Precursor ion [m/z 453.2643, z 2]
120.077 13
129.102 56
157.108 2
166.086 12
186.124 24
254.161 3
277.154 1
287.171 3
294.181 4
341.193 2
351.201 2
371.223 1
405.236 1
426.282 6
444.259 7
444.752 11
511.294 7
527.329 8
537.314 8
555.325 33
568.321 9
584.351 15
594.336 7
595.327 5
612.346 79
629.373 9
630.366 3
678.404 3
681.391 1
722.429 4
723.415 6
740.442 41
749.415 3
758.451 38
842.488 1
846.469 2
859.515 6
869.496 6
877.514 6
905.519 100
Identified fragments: 166.086 = y1; 294.181 = y2; 351.201 = y3; 749.415 = y7; 254.161 = b2; 341.193 = b3; 555.325 = b5; 612.346 = b6; 740.442 = b7; 277.154 = y2-NH3; 537.314 = b5-H2O; 594.336 = b6-H2O; 722.429 = b7-H2O; 723.415 = b7-NH3; 527.329 = a5; 584.351 = a6; 444.259 = parent-H2O^2+; 444.752 = parent-NH3^2+; 905.519 = parent; 186.124 = internal GK; 287.171 = internal TGK
Candidate sequences:
  RPSLTGKF, 99%
Error: +1.1 ppm | Intensity explained: 68% | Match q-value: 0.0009 | Protein: SH2/SH3 adapter protein NCK1 (NCK1, P16333) | Order not shown by the fragments: L4-T5

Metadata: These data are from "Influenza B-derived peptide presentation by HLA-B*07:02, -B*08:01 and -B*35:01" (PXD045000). The sample was prepared from Homo sapiens. Sample details: strain: C1R.B*07:02; material: B-lymphoblastoid cells; genotype: transfected with HLA-B*07:02; treatment: uninfected; extract: HLA class I peptides immunopurified with W6/32 antibody; fraction: pool 4. The analysis was done without digesting the sample with a protease. Spectrometer: Q Exactive.